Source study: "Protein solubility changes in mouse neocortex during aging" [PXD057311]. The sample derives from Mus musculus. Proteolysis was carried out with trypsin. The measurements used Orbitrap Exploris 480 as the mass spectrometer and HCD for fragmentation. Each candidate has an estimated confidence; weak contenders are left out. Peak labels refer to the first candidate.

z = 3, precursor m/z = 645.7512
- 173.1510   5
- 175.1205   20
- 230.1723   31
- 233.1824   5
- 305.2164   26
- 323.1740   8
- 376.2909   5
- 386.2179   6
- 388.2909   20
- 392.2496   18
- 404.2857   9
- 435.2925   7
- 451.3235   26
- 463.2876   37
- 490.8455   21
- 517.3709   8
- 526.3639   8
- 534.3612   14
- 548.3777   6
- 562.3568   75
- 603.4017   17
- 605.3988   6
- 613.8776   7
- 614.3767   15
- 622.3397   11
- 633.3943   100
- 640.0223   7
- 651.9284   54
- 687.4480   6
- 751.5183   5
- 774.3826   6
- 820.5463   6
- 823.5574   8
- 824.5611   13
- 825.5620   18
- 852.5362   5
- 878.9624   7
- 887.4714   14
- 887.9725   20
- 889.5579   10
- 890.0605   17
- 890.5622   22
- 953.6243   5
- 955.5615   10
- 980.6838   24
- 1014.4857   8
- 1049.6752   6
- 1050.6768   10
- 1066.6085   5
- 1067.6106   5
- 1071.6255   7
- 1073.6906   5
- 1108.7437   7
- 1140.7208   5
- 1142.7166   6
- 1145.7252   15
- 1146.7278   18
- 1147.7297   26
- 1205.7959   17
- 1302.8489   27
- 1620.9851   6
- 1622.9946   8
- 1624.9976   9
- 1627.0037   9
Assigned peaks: b(4) (633.3943); b(3) (562.3568); y(7)++ (651.9284); b(2) (463.2876); y(7) (1302.8489); cleaved tag (305.2164); y(1) (451.3235); y(3) (980.6838); y(3)++ (490.8455); b(1) (392.2496); y(6) (1205.7959); y(6)++ (603.4017); a(3) (534.3612); b(8) (955.5615); y(4)++ (526.3639); internal-APPG (323.1740); y(5) (1108.7437); a(2) (435.2925); y(8)++ (687.4480); a(4) (605.3988); internal-PPGAPK[TMTpro] (852.5362)
Hits: {"[TMTpro]-SAVAPPGAPK[TMTpro]K[TMTpro]": "99%"}
Modifications: a TMTpro tag on the N-terminus, a TMTpro tag on K10 and a TMTpro tag on K11 | Monoisotopic mass: 1934.2135 Da | Error: +9.4 ppm | Intensity explained: 53% | Backbone bonds with an ion: 9 of 10 | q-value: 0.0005 | Source protein: Eukaryotic peptide chain release factor GTP-binding subunit ERF3A (Gspt1, Q8R050) | Position in protein: 199-209 | Precursor neutral mass: 1934.232 Da